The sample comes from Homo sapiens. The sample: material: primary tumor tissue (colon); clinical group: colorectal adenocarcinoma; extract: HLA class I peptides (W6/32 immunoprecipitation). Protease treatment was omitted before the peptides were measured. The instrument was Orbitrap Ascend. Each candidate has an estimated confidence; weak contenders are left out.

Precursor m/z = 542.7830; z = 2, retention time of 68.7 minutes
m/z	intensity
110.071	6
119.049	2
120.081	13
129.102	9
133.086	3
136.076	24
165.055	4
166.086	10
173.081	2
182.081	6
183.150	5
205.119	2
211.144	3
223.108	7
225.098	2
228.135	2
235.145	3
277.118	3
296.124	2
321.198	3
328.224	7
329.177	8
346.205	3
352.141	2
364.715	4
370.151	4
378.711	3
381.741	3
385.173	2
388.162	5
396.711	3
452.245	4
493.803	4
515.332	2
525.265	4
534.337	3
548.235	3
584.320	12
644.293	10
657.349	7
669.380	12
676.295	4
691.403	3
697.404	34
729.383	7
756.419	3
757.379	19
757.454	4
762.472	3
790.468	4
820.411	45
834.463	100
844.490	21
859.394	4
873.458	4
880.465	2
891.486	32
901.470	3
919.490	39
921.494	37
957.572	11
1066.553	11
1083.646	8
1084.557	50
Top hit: YSHLRYVF
Match probability: 0.99
Modified residues: none
Monoisotopic mass: 1083.5502 Da
Precursor error: +1.2 ppm
Bonds covered: 7 of 7
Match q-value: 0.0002
Species: Homo sapiens
Neutral mass: 1083.551 Da
Stretches of unproven order: none
Matched peaks: 110.071 is imm. H | 120.081 is imm. F | 136.076 is imm. Y | 166.086 is y1 | 223.108 is a2 | 225.098 is internal SH | 329.177 is b5²⁺ | 370.151 is b3-H2O | 388.162 is b3 | 452.245 is y7-H2O²⁺ | 584.320 is y4 | 657.349 is b5 | 697.404 is y5 | 820.411 is b6 | 834.463 is y6 | 901.470 is b7-H2O | 921.494 is y7 | 1084.557 is p